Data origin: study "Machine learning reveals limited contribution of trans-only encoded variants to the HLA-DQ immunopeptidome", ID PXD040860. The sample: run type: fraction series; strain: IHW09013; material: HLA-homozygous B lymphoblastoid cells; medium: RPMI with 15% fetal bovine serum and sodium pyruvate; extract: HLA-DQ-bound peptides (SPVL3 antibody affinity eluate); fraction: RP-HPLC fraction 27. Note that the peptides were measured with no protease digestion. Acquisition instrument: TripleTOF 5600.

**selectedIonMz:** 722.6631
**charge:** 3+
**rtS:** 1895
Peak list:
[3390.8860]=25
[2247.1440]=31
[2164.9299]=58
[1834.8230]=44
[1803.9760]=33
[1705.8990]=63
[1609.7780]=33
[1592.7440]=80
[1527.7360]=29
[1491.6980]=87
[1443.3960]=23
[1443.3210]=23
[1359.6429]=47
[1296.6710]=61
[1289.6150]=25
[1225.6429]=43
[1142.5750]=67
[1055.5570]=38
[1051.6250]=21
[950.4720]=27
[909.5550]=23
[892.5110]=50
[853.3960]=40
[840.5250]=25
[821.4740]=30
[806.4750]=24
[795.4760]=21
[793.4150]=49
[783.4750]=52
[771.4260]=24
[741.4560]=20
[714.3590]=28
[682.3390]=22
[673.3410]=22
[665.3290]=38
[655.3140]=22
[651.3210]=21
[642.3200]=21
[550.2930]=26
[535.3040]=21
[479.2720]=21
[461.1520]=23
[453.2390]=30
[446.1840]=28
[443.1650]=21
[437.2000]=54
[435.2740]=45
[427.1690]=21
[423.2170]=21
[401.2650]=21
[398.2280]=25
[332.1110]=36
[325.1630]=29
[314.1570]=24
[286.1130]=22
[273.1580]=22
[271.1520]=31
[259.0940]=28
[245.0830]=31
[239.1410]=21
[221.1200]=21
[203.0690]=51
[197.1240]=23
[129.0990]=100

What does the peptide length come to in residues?
Residue count: 18.

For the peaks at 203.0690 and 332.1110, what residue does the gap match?
A difference of 129.0420 is observed; it matches glutamate (E), residue mass 129.0426.

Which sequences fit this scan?
SDEELTMAM[Oxidation]SYVKDDIFR
Posterior probability: 95%

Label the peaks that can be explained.
y3 = 435.2740; y4 = 550.2930; y5 = 665.3290; y6 = 793.4150; y7 = 892.5110; y8 = 1055.5570; y9 = 1142.5750; y10 = 1289.6150; y12 = 1491.6980; y13 = 1592.7440; y14^2 = 853.3960; y15 = 1834.8230; y16^3 = 655.3140; b2 = 203.0690; b3 = 332.1110; b4 = 461.1520; y11-64 = 1296.6710